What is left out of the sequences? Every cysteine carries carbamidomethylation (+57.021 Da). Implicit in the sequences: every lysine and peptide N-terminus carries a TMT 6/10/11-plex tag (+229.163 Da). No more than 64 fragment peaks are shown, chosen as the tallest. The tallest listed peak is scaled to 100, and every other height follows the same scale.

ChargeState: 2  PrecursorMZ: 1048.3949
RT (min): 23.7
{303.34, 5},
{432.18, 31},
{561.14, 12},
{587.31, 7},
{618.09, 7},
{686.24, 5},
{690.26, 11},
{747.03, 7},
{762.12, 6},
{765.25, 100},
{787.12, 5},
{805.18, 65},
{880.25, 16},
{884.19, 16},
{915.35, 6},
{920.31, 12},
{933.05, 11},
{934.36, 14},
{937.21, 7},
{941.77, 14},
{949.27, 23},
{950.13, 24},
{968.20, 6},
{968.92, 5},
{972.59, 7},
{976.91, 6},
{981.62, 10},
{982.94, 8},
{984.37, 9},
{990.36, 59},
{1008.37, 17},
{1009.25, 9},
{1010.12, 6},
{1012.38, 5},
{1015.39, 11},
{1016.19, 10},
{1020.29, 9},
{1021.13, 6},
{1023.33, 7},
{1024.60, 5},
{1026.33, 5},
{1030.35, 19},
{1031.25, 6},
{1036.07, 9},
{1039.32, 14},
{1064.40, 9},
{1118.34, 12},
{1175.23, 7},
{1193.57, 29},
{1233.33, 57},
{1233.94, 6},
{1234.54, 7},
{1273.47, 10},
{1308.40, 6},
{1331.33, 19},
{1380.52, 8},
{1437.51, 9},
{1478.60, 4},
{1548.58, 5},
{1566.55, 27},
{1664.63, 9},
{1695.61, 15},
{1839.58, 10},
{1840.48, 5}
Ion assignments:
618.09 → y5
765.25 → y6
880.25 → y7
690.26 → b4
805.18 → b5
934.36 → b6
1331.33 → b9
1478.60 → b10
949.27 → y8-H3PO4
1030.35 → y8-NH3
1064.40 → y9-H3PO4
1308.40 → y11-H3PO4
787.12 → b5-H2O
1118.34 → b8-H3PO4
1233.33 → b9-H3PO4
1380.52 → b10-H3PO4
1695.61 → b13-H3PO4
432.18 → b2 or y3
561.14 → y4 or b3
1437.51 → y12-H3PO4 or b11-H3PO4
1566.55 → y13-H3PO4 or b12-H3PO4
1664.63 → y13 or b12
1039.32 → parent-H2O++
Proposed sequence: SDEEDEDS(+79.97)DFGEEQR
P(correct): 99%
Modifications: phosphorylation on S8 | Chemical formula: C77[13C]4H120N20[15N]O42P | Calculated mass: 2094.7742 Da | Mass error: +0.5 ppm | Backbone bonds with an ion: 6 of 14 | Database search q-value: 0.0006 | Protein match: Glycerol-3-phosphate acyltransferase 1, mitochondrial (GPAM, Q9HCL2) | Position in protein: 688-702 | Taxon: Homo sapiens | Residues whose order the peaks leave open: S1-E4, D7-S8, G11-R15

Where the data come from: In terms of species, the sample is from Homo sapiens. Proteins were proteolysed with trypsin. The instrument in this experiment was Orbitrap Fusion Lumos; ions were fragmented by CID. Fragment m/z values are accurate only to about 0.5.